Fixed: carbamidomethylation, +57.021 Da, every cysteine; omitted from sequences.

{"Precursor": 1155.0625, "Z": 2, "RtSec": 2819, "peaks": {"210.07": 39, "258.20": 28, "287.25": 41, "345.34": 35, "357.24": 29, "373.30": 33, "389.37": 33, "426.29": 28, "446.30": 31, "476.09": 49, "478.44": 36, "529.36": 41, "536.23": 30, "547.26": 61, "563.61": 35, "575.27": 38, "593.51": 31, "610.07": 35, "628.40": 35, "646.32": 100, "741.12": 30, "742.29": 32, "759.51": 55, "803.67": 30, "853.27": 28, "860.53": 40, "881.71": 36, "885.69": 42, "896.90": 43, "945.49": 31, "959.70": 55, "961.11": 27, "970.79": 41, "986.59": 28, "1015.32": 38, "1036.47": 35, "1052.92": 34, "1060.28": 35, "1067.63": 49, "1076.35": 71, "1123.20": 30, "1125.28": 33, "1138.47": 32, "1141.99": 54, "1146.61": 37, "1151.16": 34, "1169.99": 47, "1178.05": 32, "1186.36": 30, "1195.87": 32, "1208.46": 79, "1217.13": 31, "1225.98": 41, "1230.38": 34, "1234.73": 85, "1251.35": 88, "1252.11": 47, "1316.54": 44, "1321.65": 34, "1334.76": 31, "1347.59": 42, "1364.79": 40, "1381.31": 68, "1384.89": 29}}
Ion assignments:
| m/z | ion |
|---|---|
| 373.30 | y3 |
| 476.09 | b4 |
| 536.23 | y4 |
| 575.27 | b5 |
| 593.51 | y5 |
| 628.40 | b6-H2O |
| 646.32 | b6 |
| 759.51 | b7 |
| 945.49 | b9 |
| 1364.79 | y11 |
Top candidate: MSQEVAIDALGDEWK(carb)GYVVR
Posterior probability: 50%
Measured neutral mass: 2308.110 Da

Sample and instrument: The sample under study is from Caenorhabditis elegans. Sample conditions: strain: N2; genotype: wild type; material: whole worms; time: young adult; extract: amyloid enrichment (water-recovered, NaCl-precipitated insoluble fraction). Proteins were subjected to digestion with trypsin. How were the spectra acquired? On Orbitrap Fusion Lumos, using HCD. Expect fragment mass errors of up to 0.5 m/z.